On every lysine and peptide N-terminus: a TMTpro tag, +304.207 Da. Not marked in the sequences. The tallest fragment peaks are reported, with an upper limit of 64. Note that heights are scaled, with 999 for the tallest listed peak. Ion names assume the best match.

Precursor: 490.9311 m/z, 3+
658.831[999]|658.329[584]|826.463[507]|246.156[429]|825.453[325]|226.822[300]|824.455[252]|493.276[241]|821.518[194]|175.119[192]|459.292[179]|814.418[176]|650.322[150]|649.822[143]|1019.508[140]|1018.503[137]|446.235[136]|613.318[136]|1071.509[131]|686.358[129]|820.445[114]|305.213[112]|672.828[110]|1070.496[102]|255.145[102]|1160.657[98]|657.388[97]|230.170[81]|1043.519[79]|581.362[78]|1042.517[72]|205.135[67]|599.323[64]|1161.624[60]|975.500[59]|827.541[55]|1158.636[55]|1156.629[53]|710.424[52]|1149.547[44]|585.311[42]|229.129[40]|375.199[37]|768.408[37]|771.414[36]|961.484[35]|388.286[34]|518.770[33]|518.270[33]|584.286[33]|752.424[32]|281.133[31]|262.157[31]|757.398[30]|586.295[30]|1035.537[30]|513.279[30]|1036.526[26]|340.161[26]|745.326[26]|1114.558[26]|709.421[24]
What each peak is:
- 175.119: y1+ +R
- 246.156: y2+ +A
- 375.199: y3+ +E
- 446.235: y4+ +A
- 1035.537: y10+
- 518.270: y10++
- 493.276: b2+ +MG
- 768.408: b5+ +FGA
- 513.279: b7++ +TR
- 613.318: b9++ +AE
- 229.129: y2-NH3+
- 585.311: y5-NH3+
- 686.358: y6-NH3+
- 757.398: y7-NH3+
- 814.418: y8-NH3+
- 961.484: y9-NH3+
- 1018.503: y10-NH3+
- 305.213: tag ion
- 518.770: y10++ isotope
- 1019.508: y10-NH3+ isotope
Peptide call: MGFGATRAEAR
Assignment confidence: 99%
Mods: only the fixed ones
Precursor error: -1.3 ppm
Precursor neutral mass: 1469.771 Da
Order not shown by the fragments: F3-A5, T6-R7

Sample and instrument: Proteins were cut into peptides with trypsin. Analysis was carried out on Orbitrap Fusion Lumos.